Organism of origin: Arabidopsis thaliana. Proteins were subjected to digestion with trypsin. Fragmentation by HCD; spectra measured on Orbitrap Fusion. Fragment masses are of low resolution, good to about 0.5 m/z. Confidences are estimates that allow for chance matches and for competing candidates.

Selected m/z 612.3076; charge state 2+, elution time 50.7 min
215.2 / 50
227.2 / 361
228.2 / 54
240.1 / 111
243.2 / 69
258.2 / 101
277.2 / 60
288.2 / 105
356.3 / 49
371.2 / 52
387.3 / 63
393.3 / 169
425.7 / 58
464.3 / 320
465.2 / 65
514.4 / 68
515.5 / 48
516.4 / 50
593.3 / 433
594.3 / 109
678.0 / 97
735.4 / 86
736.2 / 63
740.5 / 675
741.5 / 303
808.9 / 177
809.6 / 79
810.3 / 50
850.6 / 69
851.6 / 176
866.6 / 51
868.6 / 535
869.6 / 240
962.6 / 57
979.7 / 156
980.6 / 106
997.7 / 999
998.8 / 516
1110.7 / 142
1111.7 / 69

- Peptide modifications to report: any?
  No, none to report.

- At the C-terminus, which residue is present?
  That is arginine (R).

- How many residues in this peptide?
  Number of residues: 10.

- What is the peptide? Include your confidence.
  LLEQFEASMR [confident]

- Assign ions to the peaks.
  b2 (227.2), y2-H2O or y5-H2O 2+ (288.2), b3 (356.3), y3 (393.3), y4 (464.3), y4 isotope (465.2), y5 (593.3), y5 isotope (594.3), y6 (740.5), y6 isotope (741.5), y7-H2O (850.6), y7-NH3 (851.6), y7 (868.6), y7 isotope (869.6), y8-H2O (979.7), y8-H2O isotope (980.6), y8 (997.7), y8 isotope (998.8), y9 (1110.7), y9 isotope (1111.7)